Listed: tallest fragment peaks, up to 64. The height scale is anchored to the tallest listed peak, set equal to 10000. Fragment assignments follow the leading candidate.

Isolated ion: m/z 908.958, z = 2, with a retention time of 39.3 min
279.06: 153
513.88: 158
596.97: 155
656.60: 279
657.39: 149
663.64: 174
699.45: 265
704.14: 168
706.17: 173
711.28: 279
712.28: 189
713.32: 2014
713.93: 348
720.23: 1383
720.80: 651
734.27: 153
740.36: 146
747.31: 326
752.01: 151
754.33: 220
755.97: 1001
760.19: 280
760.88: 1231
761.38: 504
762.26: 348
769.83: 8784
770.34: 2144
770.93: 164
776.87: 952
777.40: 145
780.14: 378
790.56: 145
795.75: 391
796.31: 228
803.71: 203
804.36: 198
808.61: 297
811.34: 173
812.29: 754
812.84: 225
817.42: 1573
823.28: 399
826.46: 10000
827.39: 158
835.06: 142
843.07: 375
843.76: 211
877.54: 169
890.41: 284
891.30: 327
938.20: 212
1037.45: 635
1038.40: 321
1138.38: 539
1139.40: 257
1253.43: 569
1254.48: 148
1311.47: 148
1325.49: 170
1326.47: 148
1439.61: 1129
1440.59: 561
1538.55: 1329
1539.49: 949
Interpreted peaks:
m/z 279.06: y2
m/z 720.23: b14^2
m/z 760.19: y14^2
m/z 769.83: b15^2
m/z 780.14: y7
m/z 795.75: y15^2
m/z 817.42: b16-18^2
m/z 823.28: b8
m/z 826.46: b16^2
m/z 938.20: b9
m/z 1037.45: b10
m/z 1038.40: b10 M+1
m/z 1138.38: b11
m/z 1253.43: b12
m/z 1254.48: b12 M+1
m/z 1439.61: b14
m/z 1440.59: b14 M+1
m/z 1538.55: b15
m/z 1539.49: b15 M+1
First choice: IIAGHPAYDVTDGEVLF
Probability correct: 0.99
Modified residues: none | Formula: C84H125N19O26 | Cleavages seen: 10 of 16 | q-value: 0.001 | From protein: ABC transporter, ATP-binding protein (yurY, Q9HRV7) | Residues: 51-67 | Precursor neutral mass: 1815.901 Da | Cleavage: one end was not made by the enzyme

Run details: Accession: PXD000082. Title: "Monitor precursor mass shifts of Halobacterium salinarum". Species in the dataset: Halobacterium salinarum and Homo sapiens. The sample: strain: NRC-1; material: gas vesicle-depleted cell lysate; medium: complex Halobacterium medium with trace metals (CM+). For digestion, trypsin was used. Instrument used: LTQ Orbitrap. Fragmentation used: CID. Fragment m/z values are accurate only to about 0.5.